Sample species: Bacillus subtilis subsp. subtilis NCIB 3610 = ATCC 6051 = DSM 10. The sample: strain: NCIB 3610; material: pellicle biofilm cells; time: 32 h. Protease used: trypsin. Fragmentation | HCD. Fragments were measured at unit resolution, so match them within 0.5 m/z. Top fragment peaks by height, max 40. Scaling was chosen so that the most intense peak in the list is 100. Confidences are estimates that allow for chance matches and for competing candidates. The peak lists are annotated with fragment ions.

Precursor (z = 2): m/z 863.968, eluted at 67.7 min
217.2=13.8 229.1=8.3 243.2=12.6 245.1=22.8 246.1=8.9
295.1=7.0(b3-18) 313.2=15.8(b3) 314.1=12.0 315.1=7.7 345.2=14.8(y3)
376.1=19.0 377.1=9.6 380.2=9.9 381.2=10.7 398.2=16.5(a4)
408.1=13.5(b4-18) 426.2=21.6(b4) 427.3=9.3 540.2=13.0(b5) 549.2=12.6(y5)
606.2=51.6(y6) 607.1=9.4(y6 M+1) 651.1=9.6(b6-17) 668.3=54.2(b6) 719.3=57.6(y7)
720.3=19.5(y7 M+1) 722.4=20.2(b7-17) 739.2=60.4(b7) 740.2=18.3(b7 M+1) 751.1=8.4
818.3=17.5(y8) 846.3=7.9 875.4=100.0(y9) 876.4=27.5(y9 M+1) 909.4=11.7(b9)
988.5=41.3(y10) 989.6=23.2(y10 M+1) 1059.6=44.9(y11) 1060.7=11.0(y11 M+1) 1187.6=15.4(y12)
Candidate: [-17.0265]-QNSLNQALGVLGGFGLR
Posterior probability: 99%
Alternatives: none close
Molecular formula: C76H123N23O23 | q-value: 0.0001 | Neutral mass: 1725.921 Da | Stretches of unproven order: Q1-S3, G13-F14, G15-R17